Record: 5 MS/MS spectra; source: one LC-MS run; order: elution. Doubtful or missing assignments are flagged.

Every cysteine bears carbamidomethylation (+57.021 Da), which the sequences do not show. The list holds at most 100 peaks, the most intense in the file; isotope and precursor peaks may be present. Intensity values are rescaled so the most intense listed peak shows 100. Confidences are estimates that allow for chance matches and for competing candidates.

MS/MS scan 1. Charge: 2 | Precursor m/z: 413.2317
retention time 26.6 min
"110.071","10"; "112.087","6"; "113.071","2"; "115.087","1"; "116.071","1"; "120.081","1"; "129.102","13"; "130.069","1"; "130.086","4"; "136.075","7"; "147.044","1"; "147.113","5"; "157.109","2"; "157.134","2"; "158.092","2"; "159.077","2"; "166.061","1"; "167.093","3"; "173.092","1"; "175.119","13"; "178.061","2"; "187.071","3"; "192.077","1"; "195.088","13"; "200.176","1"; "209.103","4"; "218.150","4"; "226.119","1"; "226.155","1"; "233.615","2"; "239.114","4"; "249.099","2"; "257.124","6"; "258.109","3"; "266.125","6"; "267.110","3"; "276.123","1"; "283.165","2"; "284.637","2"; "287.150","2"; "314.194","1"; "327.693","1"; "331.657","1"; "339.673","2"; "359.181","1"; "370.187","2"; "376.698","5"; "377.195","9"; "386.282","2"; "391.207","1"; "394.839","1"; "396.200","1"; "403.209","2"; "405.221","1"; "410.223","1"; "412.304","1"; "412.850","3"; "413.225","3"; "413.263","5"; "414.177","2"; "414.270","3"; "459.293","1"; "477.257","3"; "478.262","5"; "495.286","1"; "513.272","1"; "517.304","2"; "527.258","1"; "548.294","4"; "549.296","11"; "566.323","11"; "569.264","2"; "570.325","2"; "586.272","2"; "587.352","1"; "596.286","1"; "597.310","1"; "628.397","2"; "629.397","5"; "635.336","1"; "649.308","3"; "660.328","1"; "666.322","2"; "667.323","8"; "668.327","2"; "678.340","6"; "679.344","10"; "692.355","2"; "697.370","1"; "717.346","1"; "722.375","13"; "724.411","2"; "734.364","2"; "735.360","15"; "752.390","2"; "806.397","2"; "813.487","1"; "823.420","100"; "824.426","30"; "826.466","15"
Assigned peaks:
147.113  y1 +K
218.150  y2 +A
459.293  y5 +GIA
587.352  y6 +Q
724.411  y7 +H
239.114  b2 +TH
129.102  y1-H2O
130.086  y1-NH3
570.325  y6-NH3
110.071  imm H
Proposed sequence: THQGIAAK
Estimated confidence: 50%
Also possible: none of these 50%

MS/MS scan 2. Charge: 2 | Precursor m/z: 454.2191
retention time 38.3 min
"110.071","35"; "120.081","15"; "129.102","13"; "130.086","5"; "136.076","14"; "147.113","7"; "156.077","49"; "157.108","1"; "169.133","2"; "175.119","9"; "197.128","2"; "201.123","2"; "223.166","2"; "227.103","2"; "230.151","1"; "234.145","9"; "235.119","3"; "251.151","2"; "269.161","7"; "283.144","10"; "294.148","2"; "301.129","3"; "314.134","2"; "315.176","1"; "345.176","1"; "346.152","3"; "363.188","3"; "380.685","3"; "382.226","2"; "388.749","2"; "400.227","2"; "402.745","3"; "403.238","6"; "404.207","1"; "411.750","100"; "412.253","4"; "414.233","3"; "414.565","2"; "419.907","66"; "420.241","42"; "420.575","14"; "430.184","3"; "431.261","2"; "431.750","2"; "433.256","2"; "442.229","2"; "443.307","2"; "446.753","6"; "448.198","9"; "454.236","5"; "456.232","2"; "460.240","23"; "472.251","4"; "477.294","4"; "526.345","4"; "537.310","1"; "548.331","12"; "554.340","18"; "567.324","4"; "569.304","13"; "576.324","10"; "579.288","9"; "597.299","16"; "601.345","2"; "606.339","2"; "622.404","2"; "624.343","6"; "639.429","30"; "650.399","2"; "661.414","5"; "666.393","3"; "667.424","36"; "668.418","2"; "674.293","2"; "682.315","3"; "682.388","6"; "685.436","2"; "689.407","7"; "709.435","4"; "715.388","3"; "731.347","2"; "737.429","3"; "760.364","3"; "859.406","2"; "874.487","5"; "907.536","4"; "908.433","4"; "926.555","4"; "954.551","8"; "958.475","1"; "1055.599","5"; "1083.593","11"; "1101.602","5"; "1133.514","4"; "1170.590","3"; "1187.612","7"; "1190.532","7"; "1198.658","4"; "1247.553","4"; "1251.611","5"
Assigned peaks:
147.113  y1 +K
234.145  y2 +S
363.188  y3 +E
460.240  y4 +P
597.299  y5 +H
760.364  y6 +Y
380.685  y6++
448.198  b3 +FYH
674.293  b5 +PE
129.102  y1-H2O
130.086  y1-NH3
345.176  y3-H2O
442.229  y4-H2O
579.288  y5-H2O
430.184  b3-H2O
283.144  a2
314.134  PES internal
110.071  imm H
120.081  imm F
136.076  imm Y
Proposed sequence: FYHPESK
Estimated confidence: 95%
Calculated mass: 906.4236 Da | Error: +0.1 ppm | Matched intensity: 23% | Bonds covered: 6 of 6 | Peptide ends: one end was not made by the enzyme

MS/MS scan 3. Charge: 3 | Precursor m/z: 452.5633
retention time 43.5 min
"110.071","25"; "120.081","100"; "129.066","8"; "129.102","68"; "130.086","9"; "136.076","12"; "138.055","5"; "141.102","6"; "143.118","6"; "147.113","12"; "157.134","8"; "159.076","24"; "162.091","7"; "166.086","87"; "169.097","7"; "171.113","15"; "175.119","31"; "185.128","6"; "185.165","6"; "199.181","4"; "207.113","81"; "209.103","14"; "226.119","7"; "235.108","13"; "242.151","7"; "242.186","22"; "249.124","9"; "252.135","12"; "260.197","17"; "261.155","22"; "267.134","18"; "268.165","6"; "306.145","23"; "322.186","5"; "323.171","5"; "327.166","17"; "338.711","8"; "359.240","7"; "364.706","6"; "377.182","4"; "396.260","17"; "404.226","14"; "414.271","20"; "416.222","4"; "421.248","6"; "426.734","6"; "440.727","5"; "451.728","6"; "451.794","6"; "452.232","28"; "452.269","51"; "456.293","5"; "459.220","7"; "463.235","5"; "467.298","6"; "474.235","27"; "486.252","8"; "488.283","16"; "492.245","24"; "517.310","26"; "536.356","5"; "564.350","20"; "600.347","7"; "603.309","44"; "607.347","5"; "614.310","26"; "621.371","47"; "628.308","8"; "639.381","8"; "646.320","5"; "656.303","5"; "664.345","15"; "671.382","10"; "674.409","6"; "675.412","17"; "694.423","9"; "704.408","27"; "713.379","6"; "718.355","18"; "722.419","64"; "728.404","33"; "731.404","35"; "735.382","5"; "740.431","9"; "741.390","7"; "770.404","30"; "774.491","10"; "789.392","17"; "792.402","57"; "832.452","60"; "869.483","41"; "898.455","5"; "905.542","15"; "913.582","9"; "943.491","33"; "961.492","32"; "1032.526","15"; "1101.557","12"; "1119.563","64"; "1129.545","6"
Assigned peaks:
175.119  y1 +R
359.240  y3 +LA
488.283  y4 +E
603.309  y5 +D
731.404  y6 +K
832.452  y7 +T
961.492  y8 +E
1032.526  y9 +A
1119.563  y10 +S
235.108  b2 +SF
943.491  y8-H2O
1101.557  y10-H2O
207.113  a2
306.145  FSA internal
486.252  KDEL internal
120.081  imm F
Proposed sequence: SFSAETKDELAR as its M+2 isotope
Estimated confidence: 99%
Calculated mass: 1352.6572 Da | Matched intensity: 30% | Bonds covered: 9 of 11

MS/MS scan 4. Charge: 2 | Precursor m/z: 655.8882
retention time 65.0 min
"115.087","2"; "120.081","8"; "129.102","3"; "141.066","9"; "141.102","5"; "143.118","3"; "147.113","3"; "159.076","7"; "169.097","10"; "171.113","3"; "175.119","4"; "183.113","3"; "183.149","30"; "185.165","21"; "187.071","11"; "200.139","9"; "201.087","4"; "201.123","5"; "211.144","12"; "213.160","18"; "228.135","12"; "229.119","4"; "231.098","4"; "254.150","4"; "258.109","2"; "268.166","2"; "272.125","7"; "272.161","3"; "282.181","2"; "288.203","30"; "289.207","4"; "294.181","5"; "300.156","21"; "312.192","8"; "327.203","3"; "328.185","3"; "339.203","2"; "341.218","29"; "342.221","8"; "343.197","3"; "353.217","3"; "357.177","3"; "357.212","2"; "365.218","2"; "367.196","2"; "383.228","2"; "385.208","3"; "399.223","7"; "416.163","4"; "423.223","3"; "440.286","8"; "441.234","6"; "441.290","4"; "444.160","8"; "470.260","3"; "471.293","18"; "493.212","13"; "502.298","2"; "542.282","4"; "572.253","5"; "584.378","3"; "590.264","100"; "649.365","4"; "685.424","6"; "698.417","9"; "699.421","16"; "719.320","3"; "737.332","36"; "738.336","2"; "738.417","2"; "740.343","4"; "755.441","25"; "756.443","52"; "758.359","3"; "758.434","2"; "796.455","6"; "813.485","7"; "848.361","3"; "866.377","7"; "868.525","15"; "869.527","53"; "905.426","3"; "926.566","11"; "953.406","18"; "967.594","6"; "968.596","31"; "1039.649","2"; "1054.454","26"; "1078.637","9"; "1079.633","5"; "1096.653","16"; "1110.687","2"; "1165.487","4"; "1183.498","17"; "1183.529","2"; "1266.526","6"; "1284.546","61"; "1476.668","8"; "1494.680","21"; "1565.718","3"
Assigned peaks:
147.113  y1 +K
471.293  y4 +PNL
584.378  y5 +L
685.424  y6 +T
813.485  y7 +Q
926.566  y8 +L
1039.649  y9 +L
1110.687  y10 +A
201.087  b2 +EA
272.125  b3 +A
385.208  b4 +L
129.102  y1-H2O
357.212  y3-NH3
796.455  y7-NH3
367.196  b4-H2O
Proposed sequence: EAALLQTLPNLK
Estimated confidence: 90%
Calculated mass: 1309.7606 Da | Error: +1.0 ppm | Matched intensity: 8% | Bonds covered: 8 of 11 | Peptide ends: one end was not made by the enzyme

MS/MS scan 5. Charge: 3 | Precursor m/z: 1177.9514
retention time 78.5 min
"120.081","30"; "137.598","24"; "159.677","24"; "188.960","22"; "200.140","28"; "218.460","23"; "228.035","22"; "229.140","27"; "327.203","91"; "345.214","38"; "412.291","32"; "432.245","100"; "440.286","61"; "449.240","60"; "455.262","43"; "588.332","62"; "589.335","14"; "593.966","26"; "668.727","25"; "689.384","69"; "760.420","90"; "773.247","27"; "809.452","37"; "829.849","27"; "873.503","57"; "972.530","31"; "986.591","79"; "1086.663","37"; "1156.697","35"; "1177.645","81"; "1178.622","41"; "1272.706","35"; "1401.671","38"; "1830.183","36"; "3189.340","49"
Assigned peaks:
345.214  y3 +PTK
432.245  y4 +S
588.332  y6 +GV
689.384  y7 +T
760.420  y8 +A
873.503  y9 +L
986.591  y10 +I
1156.697  y12 +AV
327.203  b3 +VLN
440.286  b4 +I
412.291  a4
120.081  imm F
589.335  y6 iso1
Proposed sequence: VLNIYPGPPFTLVGNNESFEADAVILATGVSPTK as its M+1 isotope
Estimated confidence: 75%
Also possible: VLNIYPGPPFTLVGNN[Deamidated]ESFEADAVILATGVSPTK 5%; VLNIYPGPPFTLVGN[Deamidated]NESFEADAVILATGVSPTK 5%

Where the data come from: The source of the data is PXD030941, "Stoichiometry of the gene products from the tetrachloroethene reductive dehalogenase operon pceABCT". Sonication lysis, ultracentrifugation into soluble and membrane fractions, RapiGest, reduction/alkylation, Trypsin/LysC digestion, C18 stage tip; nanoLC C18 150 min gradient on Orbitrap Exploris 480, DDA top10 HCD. Proteolysis was carried out with trypsin. The peptides were measured on Orbitrap Exploris 480.